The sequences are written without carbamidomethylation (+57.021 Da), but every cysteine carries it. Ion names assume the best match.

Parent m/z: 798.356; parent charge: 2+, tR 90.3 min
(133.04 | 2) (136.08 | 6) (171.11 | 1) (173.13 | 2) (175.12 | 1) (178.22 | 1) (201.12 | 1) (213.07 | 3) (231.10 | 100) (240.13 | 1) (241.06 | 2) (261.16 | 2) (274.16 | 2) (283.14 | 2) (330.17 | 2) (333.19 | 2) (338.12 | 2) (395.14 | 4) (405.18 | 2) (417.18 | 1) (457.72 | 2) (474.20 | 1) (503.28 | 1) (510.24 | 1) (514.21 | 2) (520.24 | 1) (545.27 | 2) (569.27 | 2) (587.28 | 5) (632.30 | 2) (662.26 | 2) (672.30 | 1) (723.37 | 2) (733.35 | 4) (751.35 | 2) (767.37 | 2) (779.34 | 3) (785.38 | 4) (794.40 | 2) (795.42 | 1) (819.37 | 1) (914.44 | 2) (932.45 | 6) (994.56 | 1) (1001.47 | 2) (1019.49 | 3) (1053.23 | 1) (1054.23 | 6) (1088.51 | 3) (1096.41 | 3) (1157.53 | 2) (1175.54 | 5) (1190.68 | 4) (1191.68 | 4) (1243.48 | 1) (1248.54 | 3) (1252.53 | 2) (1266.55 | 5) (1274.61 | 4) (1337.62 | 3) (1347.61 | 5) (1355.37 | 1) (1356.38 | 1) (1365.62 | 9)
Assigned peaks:
C(cam) immonium 133.04
b_2 171.11
y_2 231.10
y_3 330.17
int. FGPD 417.18
int. PTFSS 520.24
b_6-H2O 569.27
b_6 587.28
b_8-H2O 767.37
b_8 785.38
b_9-H2O 914.44
b_9 932.45
b_10-H2O 1001.47
b_10 1019.49
b_11-H2O 1088.51
b_12-H2O 1248.54
b_12 1266.55
a_13 1337.62
b_13-H2O 1347.61
b_13 1365.62
Match: IGFGPDPTFSSCVPD, 0.99
Mods: only the fixed ones
Theoretical neutral mass: 1594.6974 Da
Cleavages seen: 7 of 14
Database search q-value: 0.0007
Protein's organism: Homo sapiens
Measured neutral mass: 1594.697 Da
Residues the ladder does not order: I1-G2, F3-D6, P7-T8, S11-C12, P14-D15

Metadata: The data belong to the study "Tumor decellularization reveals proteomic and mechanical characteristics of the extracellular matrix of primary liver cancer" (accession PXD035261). The sample derives from Homo sapiens. The sample was digested using trypsin. Mass spectrometer Orbitrap Fusion Lumos, fragmentation HCD.